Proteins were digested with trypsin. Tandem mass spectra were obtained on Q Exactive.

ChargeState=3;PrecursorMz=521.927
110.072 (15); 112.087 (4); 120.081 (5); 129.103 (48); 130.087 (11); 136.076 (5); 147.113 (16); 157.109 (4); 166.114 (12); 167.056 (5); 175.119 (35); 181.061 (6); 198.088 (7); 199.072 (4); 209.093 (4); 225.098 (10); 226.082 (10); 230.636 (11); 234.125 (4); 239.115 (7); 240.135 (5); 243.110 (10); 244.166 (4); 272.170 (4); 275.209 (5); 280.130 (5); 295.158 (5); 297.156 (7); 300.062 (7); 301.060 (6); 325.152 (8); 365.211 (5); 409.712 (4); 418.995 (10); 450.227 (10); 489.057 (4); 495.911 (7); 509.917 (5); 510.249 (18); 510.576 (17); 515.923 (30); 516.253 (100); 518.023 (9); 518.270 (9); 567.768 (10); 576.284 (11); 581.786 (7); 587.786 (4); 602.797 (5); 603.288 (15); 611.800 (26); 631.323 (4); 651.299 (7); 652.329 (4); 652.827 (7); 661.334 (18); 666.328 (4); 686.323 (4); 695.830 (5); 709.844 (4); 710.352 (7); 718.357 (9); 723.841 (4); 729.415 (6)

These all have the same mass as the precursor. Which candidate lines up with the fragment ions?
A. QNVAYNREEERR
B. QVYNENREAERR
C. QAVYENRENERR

Select A (QNVAYNREEERR).

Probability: 99%
Peaks accounted for: y1 +R = 175.119; y2^2 +R = 166.114; y3^2 +E = 230.636; y4^2 +E = 295.158; y5 +E = 718.357; y9^2 = 611.800; y10^2 +V = 661.334; b2 +QN = 243.110; b5 +VAY = 576.284; y1-H2O = 157.109; y8-NH3^2 = 567.768; y9-H2O^2 = 602.797; y9-NH3^2 = 603.288; y10-H2O^2 = 652.329; y10-NH3^2 = 652.827; y11-NH3^2 = 709.844; b2-H2O = 225.098; b2-NH3 = 226.082; b3-NH3 = 325.152; b11-H2O^2 = 686.323; precursor-H2O^3 = 515.923; precursor-NH3^3 = 516.253; imm. R-NH3 = 112.087; imm. Y = 136.076